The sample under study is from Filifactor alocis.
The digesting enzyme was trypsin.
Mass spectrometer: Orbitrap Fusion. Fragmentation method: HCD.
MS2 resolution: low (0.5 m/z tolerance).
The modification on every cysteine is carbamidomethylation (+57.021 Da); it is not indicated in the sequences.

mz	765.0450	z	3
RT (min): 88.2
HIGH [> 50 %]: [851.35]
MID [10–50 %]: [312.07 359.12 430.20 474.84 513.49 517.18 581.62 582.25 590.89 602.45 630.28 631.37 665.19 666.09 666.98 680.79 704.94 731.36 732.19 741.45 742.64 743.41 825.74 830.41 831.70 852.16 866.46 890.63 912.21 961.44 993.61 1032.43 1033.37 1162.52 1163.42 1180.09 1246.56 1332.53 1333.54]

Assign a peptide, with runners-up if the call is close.
TYREDWPVDVAMVTLSAPDK (prob. 0.99)

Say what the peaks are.
y3 = 359.12; y4 = 430.20; b7++ = 474.84; y5 = 517.18; b9++ = 581.62; y6 = 630.28; b10++ = 631.37; b5 = 665.19; b11++ = 666.98; y7 = 731.36; y8 = 830.41; b6 = 851.35; b6 M+1 = 852.16; y9 = 961.44; y10 = 1032.43; y10 M+1 = 1033.37; b9 = 1162.52; y12 = 1246.56; b11 = 1332.53; b11 M+1 = 1333.54

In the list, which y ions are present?
y3, y4, y5, y6, y7, y8, y9, y10 and y12.

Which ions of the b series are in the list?
b5, b6, b7, b9, b10 and b11.

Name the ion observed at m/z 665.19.
mz=665.19; ion=b5; description=the first 5 residues (TYRED), charge 1+

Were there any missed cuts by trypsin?
Number missed: 1, directly after R3.